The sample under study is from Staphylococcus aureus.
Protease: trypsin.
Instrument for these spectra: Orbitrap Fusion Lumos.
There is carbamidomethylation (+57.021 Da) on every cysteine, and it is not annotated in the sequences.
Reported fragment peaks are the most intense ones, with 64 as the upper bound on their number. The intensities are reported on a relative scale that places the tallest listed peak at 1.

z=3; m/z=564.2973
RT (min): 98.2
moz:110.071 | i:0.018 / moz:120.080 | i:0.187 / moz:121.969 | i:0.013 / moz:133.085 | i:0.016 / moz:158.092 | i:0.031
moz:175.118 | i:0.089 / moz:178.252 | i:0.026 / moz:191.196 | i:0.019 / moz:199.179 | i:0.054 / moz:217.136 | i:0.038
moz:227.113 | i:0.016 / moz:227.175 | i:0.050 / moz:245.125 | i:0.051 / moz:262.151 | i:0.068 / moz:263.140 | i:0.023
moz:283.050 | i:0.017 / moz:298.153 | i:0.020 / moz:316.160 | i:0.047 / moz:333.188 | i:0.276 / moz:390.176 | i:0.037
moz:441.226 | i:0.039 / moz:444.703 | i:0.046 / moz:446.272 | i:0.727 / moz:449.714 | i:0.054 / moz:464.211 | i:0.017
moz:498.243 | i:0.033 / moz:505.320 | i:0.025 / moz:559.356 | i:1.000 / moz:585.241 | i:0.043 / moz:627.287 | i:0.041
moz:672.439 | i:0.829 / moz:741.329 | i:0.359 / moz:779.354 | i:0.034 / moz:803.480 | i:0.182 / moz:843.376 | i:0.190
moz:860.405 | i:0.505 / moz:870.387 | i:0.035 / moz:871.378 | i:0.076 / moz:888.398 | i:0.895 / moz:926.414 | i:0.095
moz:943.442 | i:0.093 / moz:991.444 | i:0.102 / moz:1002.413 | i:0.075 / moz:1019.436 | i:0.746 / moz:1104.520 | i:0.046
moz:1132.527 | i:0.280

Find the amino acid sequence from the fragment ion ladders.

The precursor has m/z 564.2973 and charge 3+, which gives a neutral mass of 1689.870 Da.

In the y series, reading runs from the C-terminus and begins at water plus a proton (19.018):
y1 175.118: +156.100 = R
y2 262.151: +87.033 = S
y3 333.188: +71.037 = A
y4 446.272: +113.084 = L/I
y5 559.356: +113.084 = L/I
y6 672.439: +113.083 = L/I
y7 803.480: +131.041 = M
Remaining mass between the last y ion and MH+: 887.40 = residues not identified by this step

Here is the b series, read from the N-terminus and starting from a proton (1.007):
b 441.226: +440.219 = residues not identified by this step
b 498.243: +57.017 = G
b 627.287: +129.044 = E
b 741.329: +114.042 = N
b 888.398: +147.069 = F
b 1019.436: +131.038 = M
b 1132.527: +113.091 = L/I

Reading, N- to C-terminus: [440.219 Da]GENFMLLLASR (unresolved stretches are given as masses). Leu and Ile weigh the same, so both are written L.

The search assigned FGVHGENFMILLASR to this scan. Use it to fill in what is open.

440.219 Da is FGVH, whose residues add up to 440.217.
Calculated mass 1689.866 Da; observed 1689.870 Da.

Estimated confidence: 99%
Assignments: {"559.356": "y5", "888.398": "b8", "672.439": "y6", "1019.436": "b9", "446.272": "y4", "860.405": "a8", "741.329": "b7", "1132.527": "b10", "333.188": "y3", "120.080": "imm(F)", "803.480": "y7", "991.444": "a9", "175.118": "y1", "871.378": "b8-NH3", "1002.413": "b9-NH3", "262.151": "y2", "199.179": "internal IL-CO", "245.125": "y2-NH3", "227.175": "internal IL", "316.160": "y3-NH3", "444.703": "b8 2+", "627.287": "b6", "441.226": "b4", "870.387": "b8-H2O", "498.243": "b5", "158.092": "y1-NH3", "110.071": "imm(H)"}